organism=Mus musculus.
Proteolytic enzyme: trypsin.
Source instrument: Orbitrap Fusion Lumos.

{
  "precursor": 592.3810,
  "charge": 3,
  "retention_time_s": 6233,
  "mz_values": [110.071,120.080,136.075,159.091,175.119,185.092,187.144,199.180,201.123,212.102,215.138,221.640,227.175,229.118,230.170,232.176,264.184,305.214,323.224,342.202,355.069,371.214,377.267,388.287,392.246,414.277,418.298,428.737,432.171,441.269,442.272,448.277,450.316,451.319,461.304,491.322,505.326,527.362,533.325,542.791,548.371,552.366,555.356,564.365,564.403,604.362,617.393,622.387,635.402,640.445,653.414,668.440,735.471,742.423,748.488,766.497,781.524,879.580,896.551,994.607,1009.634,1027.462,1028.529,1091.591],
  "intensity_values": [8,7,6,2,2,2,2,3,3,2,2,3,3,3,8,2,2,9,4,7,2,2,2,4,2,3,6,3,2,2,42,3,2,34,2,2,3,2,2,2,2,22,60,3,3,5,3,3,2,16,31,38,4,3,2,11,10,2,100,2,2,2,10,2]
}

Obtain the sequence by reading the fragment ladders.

With m/z 592.3810 and charge 3+, the precursor has a neutral mass of 1774.121 Da.

From a start of water plus a proton (19.018), the y ions read from the C-terminal end:
y1 451.319: +432.301 = K(+304.21)
y2 552.366: +101.047 = T
y3 653.414: +101.048 = T
y4 766.497: +113.083 = L/I
y5 879.580: +113.083 = L/I
y6 994.607: +115.027 = D
Last y -> MH+ (whole peptide): 780.52 = a gap (residues unknown)

b ladder from the N-terminus, baseline proton = 1.007:
b1 442.272: +441.265 = H with the terminal +304.21
b2 555.356: +113.084 = L/I
b3 668.440: +113.084 = L/I
b4 781.524: +113.084 = L/I
b5 896.551: +115.027 = D
b6 1009.634: +113.083 = L/I

The peptide [+304.2071]-HIIIDILTTK[+304.2071] is the match, with a theoretical mass of 1774.121 Da. Telling L from I takes more than these masses.

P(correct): 99%
Fragment annotation:
110.071 → imm H
187.144 → internal-LT-CO
199.180 → internal-II-CO
201.123 → internal-ID-CO
215.138 → internal-LT
221.640 → b1^2
227.175 → internal-II
229.118 → internal-ID
305.214 → intact tag
342.202 → internal-IID
414.277 → a1
442.272 → b1
451.319 → y1
527.362 → a2
552.366 → y2
555.356 → b2
635.402 → y3-H2O
640.445 → a3
653.414 → y3
668.440 → b3
748.488 → y4-H2O
766.497 → y4
781.524 → b4
879.580 → y5
896.551 → b5
994.607 → y6
1009.634 → b6